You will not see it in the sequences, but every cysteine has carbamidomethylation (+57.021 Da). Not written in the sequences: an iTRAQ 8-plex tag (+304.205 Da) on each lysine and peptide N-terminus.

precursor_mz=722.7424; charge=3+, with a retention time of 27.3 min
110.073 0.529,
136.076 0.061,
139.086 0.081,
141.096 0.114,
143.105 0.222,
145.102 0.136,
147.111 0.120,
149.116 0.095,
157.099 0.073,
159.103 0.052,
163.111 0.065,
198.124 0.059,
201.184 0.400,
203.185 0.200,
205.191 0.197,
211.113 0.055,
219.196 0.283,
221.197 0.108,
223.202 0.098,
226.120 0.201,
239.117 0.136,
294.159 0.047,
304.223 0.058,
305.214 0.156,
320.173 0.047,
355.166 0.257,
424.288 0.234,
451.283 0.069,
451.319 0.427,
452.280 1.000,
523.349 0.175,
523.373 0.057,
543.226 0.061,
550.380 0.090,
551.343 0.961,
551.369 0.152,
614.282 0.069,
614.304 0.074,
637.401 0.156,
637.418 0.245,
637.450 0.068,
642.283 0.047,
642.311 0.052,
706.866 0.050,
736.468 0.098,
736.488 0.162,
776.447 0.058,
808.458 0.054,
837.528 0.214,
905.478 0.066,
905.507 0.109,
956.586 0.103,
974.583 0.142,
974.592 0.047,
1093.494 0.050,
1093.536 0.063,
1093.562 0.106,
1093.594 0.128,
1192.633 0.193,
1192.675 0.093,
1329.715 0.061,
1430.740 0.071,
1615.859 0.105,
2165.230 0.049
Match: FVPQEMGVHTVSVK (99%)
Molecular formula: C84[13C]14H160N24[15N]2O26S | Precursor error: -3.4 ppm | Share of listed intensity explained: 57% | Bonds covered: 11 of 13 | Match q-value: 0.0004 | From protein: Calponin-homology (CH) domain-containing protein (FLNB, A0ABI7YC43) | Protein positions: 2188-2201 | Species: Felis catus | Neutral mass: 2165.205 Da | Residues whose order the peaks leave open: P3-Q4, M6-G7
Fragment ions: imm. H at 110.073, GV internal at 157.099, PQ-CO internal at 198.124, PQ internal at 226.120, whole tag at 305.214, a1 at 424.288, y1 at 451.319, b1 at 452.280, a2 at 523.349, PQEMG internal at 543.226, y2 at 550.380, b2 at 551.343, y3 at 637.418, b10-H2O²⁺ at 706.866, y4 at 736.488, b4 at 776.447, y12²⁺ at 808.458, y5 at 837.528, b5 at 905.507, y6-H2O at 956.586, y6 at 974.592, b7 at 1093.562, b8 at 1192.633, b9 at 1329.715, b10 at 1430.740, y12 at 1615.859

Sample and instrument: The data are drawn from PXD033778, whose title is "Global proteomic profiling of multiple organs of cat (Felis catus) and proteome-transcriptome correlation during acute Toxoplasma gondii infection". The sample was obtained from Felis catus. Sample conditions: time: 7 days post-infection. Digestion was done with trypsin. For these measurements the instrument was TripleTOF 5600.